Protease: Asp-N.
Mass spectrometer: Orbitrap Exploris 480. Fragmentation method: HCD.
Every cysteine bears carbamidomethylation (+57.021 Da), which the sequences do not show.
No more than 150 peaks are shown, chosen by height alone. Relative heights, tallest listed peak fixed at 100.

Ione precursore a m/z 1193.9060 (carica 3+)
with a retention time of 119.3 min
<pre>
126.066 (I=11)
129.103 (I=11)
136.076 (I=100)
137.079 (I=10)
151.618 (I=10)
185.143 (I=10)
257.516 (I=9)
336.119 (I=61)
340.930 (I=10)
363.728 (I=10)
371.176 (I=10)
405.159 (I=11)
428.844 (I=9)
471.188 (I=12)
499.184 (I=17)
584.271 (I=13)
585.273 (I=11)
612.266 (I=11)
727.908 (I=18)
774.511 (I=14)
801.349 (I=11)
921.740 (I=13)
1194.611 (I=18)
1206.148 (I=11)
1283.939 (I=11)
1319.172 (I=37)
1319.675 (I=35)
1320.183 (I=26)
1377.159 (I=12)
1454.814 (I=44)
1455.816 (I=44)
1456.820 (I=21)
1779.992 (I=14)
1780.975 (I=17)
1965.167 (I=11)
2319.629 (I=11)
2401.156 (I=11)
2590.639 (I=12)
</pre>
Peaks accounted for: 774.511 y7 | 1454.814 y12 | 727.908 y12 2+ | 1779.992 y15 | 1319.172 y22 2+ | 336.119 b3 | 499.184 b4 | 612.266 b5 | 471.188 a4 | 584.271 a5 | 371.176 int PCL | 405.159 int PFC | 136.076 immonium Y | 137.079 immonium Y M+1 | 1319.675 y22 2+ M+1 | 1320.183 y22 2+ M+2 | 1455.816 y12 M+1 | 1456.820 y12 M+2
Possible sequences: {"DGYYLESDPCLVCNNPEVPFCYIKLSSIKV": "60%"}
Measured neutral mass: 3578.696 Da